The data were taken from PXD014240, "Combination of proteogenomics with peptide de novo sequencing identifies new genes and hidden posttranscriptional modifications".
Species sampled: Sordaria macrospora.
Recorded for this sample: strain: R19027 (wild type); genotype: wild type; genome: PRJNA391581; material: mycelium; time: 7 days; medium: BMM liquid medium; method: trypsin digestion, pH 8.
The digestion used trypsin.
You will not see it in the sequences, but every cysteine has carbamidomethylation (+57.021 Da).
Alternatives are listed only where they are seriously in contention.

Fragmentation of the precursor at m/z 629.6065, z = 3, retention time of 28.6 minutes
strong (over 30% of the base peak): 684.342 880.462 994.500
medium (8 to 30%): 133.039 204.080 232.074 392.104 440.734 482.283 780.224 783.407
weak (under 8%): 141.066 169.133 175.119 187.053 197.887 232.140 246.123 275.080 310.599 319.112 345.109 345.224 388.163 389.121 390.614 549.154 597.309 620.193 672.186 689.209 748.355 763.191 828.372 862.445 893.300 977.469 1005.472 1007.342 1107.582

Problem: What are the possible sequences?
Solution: CACGGNCLNPVSDHIGR (99%)

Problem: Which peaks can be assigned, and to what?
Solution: 175.119 (y1+), 204.080 (a2+), 232.074 (b2+), 232.140 (y2+), 275.080 (internal NC), 345.224 (y3+), 388.163 (internal NCL), 389.121 (internal CGGN), 392.104 (b3+), 440.734 (y8++), 482.283 (y4+), 597.309 (y5+), 620.193 (b6+), 684.342 (y6+), 748.355 (y14++), 763.191 (b7-NH3+), 780.224 (b7+), 783.407 (y7+), 828.372 (y15++), 862.445 (y8-H2O+), 880.462 (y8+), 893.300 (b8+), 977.469 (y9-NH3+), 994.500 (y9+), 1007.342 (b9+), 1107.582 (y10+)